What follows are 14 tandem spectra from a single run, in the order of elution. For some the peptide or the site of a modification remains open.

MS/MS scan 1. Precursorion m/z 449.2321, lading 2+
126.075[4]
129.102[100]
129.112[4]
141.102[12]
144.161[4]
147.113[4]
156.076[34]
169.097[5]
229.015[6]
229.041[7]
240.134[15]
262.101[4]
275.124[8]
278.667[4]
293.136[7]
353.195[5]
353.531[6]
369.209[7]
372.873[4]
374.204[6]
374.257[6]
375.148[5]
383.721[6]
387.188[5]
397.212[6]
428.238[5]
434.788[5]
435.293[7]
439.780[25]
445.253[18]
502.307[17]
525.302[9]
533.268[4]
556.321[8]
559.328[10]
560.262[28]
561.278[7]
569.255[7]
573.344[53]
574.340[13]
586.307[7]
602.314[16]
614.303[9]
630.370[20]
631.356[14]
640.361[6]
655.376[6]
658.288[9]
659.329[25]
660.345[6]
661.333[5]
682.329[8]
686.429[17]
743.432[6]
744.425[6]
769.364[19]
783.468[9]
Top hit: KSLFEHH, 0.90
Bonds covered: 5 of 6; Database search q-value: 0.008
Fragment ions: 156.08 -> y1; 769.36 -> y6; 682.33 -> y5; 275.12 -> y2-H2O; 569.26 -> y4; 293.14 -> y2

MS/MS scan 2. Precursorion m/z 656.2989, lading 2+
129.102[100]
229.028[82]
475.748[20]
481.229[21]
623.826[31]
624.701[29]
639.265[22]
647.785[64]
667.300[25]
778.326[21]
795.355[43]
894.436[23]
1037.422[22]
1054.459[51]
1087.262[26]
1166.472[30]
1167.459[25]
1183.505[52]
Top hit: KEC(cam)VQC(cam)RAFN, 0.99
Bonds covered: 6 of 9; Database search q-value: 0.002
Fragment ions: 647.79 -> prec-NH3^2; 1183.51 -> y9; 1054.46 -> y8; 795.36 -> y6; 1166.47 -> y9-NH3; 667.30 -> y5; 894.44 -> y7; 1037.42 -> y8-NH3; 481.23 -> b7^2; 778.33 -> y6-NH3

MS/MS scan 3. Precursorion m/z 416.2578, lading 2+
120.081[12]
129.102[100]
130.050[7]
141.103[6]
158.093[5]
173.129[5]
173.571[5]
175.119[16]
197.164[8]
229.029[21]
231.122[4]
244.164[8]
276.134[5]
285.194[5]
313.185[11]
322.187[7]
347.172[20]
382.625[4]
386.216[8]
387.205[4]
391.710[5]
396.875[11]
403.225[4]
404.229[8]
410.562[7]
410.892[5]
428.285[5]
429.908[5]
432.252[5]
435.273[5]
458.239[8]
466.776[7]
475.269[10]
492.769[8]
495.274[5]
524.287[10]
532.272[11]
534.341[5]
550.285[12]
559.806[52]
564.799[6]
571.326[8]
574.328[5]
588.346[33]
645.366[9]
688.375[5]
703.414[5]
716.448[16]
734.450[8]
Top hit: KFQALKP, 0.85
Bonds covered: 5 of 6; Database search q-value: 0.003
Fragment ions: 588.35 -> b5; 347.17 -> FQA internal; 716.45 -> b6; 120.08 -> immonium F; 313.19 -> QAL internal; 475.27 -> b4; 404.23 -> b3; 386.22 -> b3-H2O; 571.33 -> b5-NH3; 458.24 -> b4-NH3; 244.16 -> y2; 703.41 -> y6; 428.29 -> y4; 387.21 -> b3-NH3

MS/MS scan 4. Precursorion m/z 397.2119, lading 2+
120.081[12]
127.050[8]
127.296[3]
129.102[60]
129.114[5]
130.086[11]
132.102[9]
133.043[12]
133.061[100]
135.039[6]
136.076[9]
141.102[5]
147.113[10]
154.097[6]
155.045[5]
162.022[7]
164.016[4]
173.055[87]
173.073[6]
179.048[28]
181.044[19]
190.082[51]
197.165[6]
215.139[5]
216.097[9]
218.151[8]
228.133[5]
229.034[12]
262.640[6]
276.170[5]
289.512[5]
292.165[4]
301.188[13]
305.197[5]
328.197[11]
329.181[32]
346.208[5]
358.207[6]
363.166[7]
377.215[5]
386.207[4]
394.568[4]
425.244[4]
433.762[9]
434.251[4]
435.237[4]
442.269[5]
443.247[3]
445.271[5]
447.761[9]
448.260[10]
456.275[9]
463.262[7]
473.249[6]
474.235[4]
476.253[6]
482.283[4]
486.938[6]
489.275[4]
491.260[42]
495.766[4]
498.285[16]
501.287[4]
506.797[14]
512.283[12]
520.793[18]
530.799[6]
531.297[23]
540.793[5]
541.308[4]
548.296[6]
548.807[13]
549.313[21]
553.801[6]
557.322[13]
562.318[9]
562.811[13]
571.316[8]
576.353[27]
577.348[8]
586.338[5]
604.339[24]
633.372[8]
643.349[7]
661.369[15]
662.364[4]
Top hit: KFTGGIGN, 0.85
Bonds covered: 5 of 7; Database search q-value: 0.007
Fragment ions: 133.06 -> y1; 173.06 -> y2-NH3; 190.08 -> y2; 491.26 -> b5; 329.18 -> TGGI internal; 576.35 -> a6; 604.34 -> b6; 661.37 -> b7; 120.08 -> immonium F; 216.10 -> TGG internal; 633.37 -> a7; 463.26 -> a5; 363.17 -> FTGG internal; 643.35 -> b7-H2O; 473.25 -> b5-H2O; 276.17 -> b2; 586.34 -> b6-H2O; 228.13 -> GGI internal; 377.22 -> b3; 474.24 -> b5-NH3

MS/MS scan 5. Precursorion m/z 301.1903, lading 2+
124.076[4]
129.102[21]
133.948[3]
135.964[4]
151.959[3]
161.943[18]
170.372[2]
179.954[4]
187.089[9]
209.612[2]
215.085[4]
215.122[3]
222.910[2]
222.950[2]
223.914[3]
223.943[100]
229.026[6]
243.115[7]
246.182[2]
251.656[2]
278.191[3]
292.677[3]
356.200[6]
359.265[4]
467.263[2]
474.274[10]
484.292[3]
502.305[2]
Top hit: unidentified

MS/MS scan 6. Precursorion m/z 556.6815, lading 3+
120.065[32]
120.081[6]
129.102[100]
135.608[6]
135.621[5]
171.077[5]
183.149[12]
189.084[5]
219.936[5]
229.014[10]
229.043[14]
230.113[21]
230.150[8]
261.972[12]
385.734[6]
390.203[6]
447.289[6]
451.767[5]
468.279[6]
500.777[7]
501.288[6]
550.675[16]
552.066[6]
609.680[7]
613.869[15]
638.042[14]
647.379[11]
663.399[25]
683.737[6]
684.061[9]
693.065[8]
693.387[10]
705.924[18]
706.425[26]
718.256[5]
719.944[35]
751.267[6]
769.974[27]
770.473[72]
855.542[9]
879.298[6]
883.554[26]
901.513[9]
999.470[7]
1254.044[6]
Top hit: KTLVLIGAQGVGRRSL, 0.90
Bonds covered: 5 of 15; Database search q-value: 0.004
Fragment ions: 770.47 -> y15^2; 719.94 -> y14^2; 663.40 -> y13^2; 550.68 -> prec-H2O^3; 613.87 -> y12^2; 230.15 -> b2; 500.78 -> y10^2

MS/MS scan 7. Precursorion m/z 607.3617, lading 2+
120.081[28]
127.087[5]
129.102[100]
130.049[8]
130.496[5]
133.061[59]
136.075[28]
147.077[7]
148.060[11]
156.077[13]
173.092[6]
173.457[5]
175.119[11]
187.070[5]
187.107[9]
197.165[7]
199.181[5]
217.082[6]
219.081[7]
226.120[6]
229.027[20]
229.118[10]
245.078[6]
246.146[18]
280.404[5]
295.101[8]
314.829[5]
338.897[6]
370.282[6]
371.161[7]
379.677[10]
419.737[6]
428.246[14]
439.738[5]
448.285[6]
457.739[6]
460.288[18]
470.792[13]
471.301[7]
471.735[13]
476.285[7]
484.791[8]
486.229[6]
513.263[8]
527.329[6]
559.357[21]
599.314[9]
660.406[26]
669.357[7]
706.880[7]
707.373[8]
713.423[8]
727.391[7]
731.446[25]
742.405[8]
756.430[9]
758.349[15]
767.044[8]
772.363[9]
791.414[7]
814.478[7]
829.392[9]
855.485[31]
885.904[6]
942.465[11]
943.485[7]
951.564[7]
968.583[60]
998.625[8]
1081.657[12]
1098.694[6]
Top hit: KKLQDELLLN, 0.90
Bonds covered: 5 of 9; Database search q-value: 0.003
Fragment ions: 968.58 -> b8; 133.06 -> y1; 855.49 -> b7; 246.15 -> y2; 428.25 -> b7^2; 1081.66 -> b9; 229.12 -> y2-NH3; 484.79 -> b8^2; 742.41 -> b6; 951.56 -> b8-NH3; 476.29 -> b8-NH3^2; 370.28 -> b3; 419.74 -> b7-NH3^2

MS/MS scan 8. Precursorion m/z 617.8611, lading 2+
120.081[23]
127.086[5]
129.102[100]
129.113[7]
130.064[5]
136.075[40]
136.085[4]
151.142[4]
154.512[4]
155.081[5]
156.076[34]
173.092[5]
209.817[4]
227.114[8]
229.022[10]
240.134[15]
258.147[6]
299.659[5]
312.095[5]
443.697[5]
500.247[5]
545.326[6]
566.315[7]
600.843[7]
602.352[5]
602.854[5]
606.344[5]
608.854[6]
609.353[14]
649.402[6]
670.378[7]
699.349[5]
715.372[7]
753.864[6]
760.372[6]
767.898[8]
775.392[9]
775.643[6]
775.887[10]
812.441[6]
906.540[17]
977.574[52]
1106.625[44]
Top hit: KEAGSIVRLYV, 0.90
Bonds covered: 4 of 10; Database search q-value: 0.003
Fragment ions: 977.57 -> y9; 1106.63 -> y10; 136.08 -> immonium Y; 906.54 -> y8; 240.13 -> b2-H2O; 609.35 -> prec-NH3^2; 129.11 -> immonium R; 258.15 -> b2; 649.40 -> y5; 608.85 -> prec-H2O^2

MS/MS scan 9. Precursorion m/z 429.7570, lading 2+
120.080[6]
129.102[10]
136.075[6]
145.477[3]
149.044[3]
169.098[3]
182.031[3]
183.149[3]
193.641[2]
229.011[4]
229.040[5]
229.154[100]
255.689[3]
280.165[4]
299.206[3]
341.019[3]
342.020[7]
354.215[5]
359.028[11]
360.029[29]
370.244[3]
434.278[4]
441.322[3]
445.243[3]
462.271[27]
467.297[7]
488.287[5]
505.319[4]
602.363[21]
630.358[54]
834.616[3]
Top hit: KGLYPAPL, 0.85
Bonds covered: 4 of 7; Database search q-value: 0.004
Fragment ions: 229.15 -> y2; 630.36 -> b6; 462.27 -> b4; 602.36 -> a6; 136.08 -> immonium Y; 280.17 -> b5^2; 434.28 -> a4; 169.10 -> b2-NH3; 299.21 -> b3; 445.24 -> b4-NH3

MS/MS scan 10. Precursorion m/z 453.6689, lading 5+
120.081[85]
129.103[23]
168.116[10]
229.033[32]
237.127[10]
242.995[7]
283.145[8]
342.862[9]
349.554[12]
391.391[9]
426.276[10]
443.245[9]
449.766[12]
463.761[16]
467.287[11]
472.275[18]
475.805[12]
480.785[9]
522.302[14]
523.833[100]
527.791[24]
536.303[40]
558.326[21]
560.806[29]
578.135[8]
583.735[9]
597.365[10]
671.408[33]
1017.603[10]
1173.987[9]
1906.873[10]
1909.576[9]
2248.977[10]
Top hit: not identified

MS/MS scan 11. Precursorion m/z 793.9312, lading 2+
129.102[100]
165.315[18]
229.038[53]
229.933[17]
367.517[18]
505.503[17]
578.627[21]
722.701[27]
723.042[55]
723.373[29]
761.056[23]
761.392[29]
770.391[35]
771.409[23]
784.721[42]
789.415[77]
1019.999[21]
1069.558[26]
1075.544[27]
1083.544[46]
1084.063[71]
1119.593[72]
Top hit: not identified

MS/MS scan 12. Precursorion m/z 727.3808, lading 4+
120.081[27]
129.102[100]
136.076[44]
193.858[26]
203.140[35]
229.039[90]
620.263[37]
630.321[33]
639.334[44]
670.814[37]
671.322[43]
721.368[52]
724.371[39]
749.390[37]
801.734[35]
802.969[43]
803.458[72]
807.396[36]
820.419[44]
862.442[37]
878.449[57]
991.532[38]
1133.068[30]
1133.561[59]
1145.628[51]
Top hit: KKNNTYAPTATSYTPNLARGDPGLATIA, 0.60
Fragment ions: 129.10 -> b2^2; 1133.56 -> b21^2 M+1; 639.33 -> b12^2; 136.08 -> immonium Y; 820.42 -> b7; 749.39 -> b6; 203.14 -> y2; 630.32 -> b12-H2O^2; 1133.07 -> b21^2

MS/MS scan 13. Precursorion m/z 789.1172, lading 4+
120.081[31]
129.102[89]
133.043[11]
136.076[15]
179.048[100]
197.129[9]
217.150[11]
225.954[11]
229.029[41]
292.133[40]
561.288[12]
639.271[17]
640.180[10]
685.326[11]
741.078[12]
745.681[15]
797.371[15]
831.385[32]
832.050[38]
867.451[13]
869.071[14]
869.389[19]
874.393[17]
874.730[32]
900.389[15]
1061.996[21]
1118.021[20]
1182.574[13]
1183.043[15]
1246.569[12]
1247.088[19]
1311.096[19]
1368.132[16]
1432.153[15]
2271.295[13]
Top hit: KFC(cam)FTPHTEEGC(cam)LSERAALQEELQLC(cam), 0.60
Fragment ions: 179.05 -> y1; 292.13 -> y2; 874.73 -> b22^3 M+1; 831.39 -> b21^3; 120.08 -> immonium F; 1118.02 -> b19^2; 1311.10 -> b22^2; 874.39 -> b22^3; 745.68 -> b19^3; 1246.57 -> b21^2; 133.04 -> immonium C(cam)

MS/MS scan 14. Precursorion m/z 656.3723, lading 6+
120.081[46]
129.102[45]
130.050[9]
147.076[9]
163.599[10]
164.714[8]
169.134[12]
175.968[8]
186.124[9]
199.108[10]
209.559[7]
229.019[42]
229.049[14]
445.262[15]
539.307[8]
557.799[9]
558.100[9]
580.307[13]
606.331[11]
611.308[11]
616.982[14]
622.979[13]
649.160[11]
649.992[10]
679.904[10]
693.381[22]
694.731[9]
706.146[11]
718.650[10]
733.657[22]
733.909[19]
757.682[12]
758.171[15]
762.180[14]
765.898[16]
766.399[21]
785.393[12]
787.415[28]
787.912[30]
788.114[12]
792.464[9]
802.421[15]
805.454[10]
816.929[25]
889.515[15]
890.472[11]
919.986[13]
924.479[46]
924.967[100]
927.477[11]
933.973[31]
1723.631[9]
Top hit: KQRRTFEQRVEDVRLIREQHPTKIPVIIERY, 0.60
Fragment ions: 120.08 -> b2-H2O^2; 787.91 -> b12^2 M+1; 787.42 -> b12^2; 889.52 -> y7; 445.26 -> y7^2; 580.31 -> y4; 792.46 -> y6

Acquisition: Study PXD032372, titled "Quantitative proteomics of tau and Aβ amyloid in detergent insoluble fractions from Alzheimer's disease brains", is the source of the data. The sample analysed here came from Homo sapiens. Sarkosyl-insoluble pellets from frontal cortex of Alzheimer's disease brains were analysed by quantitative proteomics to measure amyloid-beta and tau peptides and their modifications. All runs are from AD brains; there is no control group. Sample conditions: material: frontal cortex; clinical group: Alzheimer's disease. Digest: Lys-N. MS2 spectra: HCD, acquired on Orbitrap Eclipse.